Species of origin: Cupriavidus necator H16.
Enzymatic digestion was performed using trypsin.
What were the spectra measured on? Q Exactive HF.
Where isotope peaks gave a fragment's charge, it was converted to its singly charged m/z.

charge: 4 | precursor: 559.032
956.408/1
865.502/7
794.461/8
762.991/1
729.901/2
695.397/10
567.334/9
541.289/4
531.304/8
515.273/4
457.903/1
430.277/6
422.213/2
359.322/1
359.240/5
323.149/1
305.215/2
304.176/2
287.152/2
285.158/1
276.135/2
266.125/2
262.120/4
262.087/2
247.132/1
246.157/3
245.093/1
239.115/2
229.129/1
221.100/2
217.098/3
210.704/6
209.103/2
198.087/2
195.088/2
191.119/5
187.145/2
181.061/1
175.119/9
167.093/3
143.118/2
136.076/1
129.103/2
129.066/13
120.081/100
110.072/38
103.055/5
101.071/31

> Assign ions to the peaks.
y1+ +R 175.12
y2+ +A 246.16
y3+ +I 359.24
y4+ +A 430.28
y5+ +H 567.33
y6+ +Q 695.40
y7+ +V 794.46
y8+ +A 865.50
y15++ 729.90
b2+ +GA 129.07
b3+ +F 276.14
y2-NH3+ 229.13
a2+ 101.07
int. HG-CO 167.09
int. HG 195.09
int. HA 209.10
int. TH 239.12
int. NM[Oxidation] 262.09
int. FN 262.12
int. QH 266.13
int. GGHA 323.15
immonium H 110.07
immonium F 120.08

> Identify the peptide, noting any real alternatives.
GAFNM[Oxidation]THGATLGGHAVQHAIAR
Reliability: 99%
Not ruled out: nothing close

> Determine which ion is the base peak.
m/z 120.081 is assigned as immonium F, that is, the immonium ion of phenylalanine.